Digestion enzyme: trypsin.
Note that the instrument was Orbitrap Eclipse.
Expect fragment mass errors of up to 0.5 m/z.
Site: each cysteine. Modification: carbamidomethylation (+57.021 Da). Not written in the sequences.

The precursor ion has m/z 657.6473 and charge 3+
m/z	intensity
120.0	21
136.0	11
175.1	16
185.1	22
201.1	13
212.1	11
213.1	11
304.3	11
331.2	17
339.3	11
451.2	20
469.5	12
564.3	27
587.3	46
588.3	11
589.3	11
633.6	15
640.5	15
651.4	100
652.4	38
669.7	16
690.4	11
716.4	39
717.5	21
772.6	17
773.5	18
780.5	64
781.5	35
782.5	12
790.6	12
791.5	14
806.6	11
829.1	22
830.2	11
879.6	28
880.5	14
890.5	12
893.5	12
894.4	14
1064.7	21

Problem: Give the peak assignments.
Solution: 175.1 y1 +R, 304.3 y2 +E, 451.2 y3 +M[Oxidation], 564.3 y4 +L, 651.4 y5 +S, 780.5 y6 +E, 893.5 y7 +L, 1064.7 y9 +GN, 212.1 b3 +GGP, 690.4 b7-NH3, 587.3 b12-H2O^2, 120.0 imm F, 652.4 y5 13C, 781.5 y6 13C

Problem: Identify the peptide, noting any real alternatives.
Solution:
1. GGPFSNFTVGNLESLM[Oxidation]ER: 99%